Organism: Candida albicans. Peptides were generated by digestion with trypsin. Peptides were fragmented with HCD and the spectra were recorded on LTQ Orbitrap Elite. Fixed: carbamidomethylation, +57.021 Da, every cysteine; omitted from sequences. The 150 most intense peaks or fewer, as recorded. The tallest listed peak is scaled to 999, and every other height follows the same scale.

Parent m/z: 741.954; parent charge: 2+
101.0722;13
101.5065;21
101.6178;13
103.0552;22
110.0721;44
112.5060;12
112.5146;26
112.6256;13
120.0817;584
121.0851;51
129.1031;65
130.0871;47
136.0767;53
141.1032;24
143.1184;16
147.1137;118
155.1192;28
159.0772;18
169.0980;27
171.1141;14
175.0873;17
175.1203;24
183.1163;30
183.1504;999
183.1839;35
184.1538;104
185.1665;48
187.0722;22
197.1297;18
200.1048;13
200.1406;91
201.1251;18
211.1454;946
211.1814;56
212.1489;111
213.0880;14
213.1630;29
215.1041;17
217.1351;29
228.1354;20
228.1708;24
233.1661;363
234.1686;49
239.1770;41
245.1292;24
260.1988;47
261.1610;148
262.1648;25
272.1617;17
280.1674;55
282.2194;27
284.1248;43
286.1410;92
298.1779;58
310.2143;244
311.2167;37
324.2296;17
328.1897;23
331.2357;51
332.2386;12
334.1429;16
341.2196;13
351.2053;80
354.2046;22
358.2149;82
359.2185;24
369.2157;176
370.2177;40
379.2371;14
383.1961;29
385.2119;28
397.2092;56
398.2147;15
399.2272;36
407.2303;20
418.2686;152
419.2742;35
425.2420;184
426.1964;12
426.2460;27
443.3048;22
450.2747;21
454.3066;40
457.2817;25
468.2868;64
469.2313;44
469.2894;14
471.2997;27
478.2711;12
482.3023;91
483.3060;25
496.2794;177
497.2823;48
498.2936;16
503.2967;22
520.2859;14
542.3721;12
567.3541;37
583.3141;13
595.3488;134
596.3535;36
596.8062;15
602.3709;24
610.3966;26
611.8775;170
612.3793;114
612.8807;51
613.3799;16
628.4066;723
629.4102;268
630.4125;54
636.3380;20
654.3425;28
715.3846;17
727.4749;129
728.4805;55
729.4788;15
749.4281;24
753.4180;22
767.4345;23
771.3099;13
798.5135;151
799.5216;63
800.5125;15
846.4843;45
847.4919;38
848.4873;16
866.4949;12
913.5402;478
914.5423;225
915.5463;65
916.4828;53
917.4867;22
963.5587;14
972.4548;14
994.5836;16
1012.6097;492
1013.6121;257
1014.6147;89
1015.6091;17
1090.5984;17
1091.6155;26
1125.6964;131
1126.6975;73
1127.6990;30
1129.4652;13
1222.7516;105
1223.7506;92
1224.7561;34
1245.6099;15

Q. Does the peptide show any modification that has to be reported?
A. No, none to report.

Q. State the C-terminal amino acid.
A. Residue: lysine (K).

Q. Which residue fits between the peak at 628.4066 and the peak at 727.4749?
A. Gap 99.0683: valine (V), residue mass 99.0684.

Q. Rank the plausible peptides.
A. FLPLVDAVPISAIK, 99%

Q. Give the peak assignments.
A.
m/z 183.1504: internal-LP-CO
m/z 211.1454: internal-LP
m/z 628.4066: y6
m/z 120.0817: F immonium
m/z 1012.6097: y10
m/z 913.5402: y9
m/z 233.1661: a2
m/z 629.4102: y6 13C
m/z 1013.6121: y10 13C
m/z 310.2143: internal-PLV
m/z 914.5423: y9 13C
m/z 425.2420: internal-PLVD
m/z 496.2794: internal-PLVDA
m/z 369.2157: internal-PISA
m/z 611.8775: y12²⁺
m/z 418.2686: y4
m/z 798.5135: y8
m/z 261.1610: b2
m/z 595.3488: internal-PLVDAV
m/z 1125.6964: y11
m/z 727.4749: y7
m/z 147.1137: y1
m/z 612.3793: y12²⁺ 13C
m/z 212.1489: internal-LP 13C
m/z 1222.7516: y12
m/z 184.1538: internal-LP-CO 13C
m/z 286.1410: internal-VDA
m/z 1223.7506: y12 13C
m/z 482.3023: internal-PISAI
m/z 1014.6147: y10 13C2
m/z 358.2149: b3
m/z 1126.6975: y11 13C
m/z 129.1031: y1-H2O
m/z 915.5463: y9 13C2
m/z 799.5216: y8 13C
m/z 298.1779: internal-PIS
m/z 728.4805: y7 13C
m/z 280.1674: internal-PIS-H2O
m/z 630.4125: y6 13C2
m/z 612.8807: y12²⁺ 13C2
m/z 121.0851: F immonium 13C
m/z 331.2357: y3
m/z 234.1686: a2 13C
m/z 185.1665: internal-LV-CO
m/z 497.2823: internal-PLVDA 13C
m/z 130.0871: y1-NH3
m/z 260.1988: y2
m/z 370.2177: internal-PISA 13C
m/z 311.2167: internal-PLV 13C
m/z 596.3535: internal-PLVDAV 13C
m/z 399.2272: internal-LVDA
m/z 419.2742: y4 13C
m/z 1224.7561: y12 13C2
m/z 1127.6990: y11 13C2
m/z 213.1630: internal-LV
m/z 383.1961: internal-DAVP
m/z 385.2119: internal-VDAV
m/z 426.2460: internal-PLVD 13C
m/z 471.2997: b4
m/z 610.3966: y6-H2O
m/z 262.1648: b2 13C
m/z 483.3060: internal-PISAI 13C
m/z 359.2185: b3 13C
m/z 328.1897: internal-LVD
m/z 443.3048: a4
m/z 187.0722: internal-DA
m/z 201.1251: internal-IS
m/z 197.1297: internal-VP
m/z 159.0772: internal-SA
m/z 215.1041: internal-VD
m/z 1015.6091: y10 13C3
m/z 324.2296: internal-LPL
m/z 272.1617: internal-ISA
m/z 143.1184: internal-AV-CO
m/z 613.3799: y12²⁺ 13C3
m/z 498.2936: y10-NH3²⁺
m/z 729.4788: y7 13C2
m/z 171.1141: internal-AV
m/z 332.2386: y3 13C

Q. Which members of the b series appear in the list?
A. b2, b3 and b4.

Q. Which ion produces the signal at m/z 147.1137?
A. m/z 147.1137 is due to y1, that is, the last residue (K), charge 1+.

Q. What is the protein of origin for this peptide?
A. Phm7p (PHM7, A0A1D8PI19), residues 689 to 702.

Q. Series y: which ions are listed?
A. y1, y2, y3, y4, y6, y7, y8, y9, y10, y11 and y12.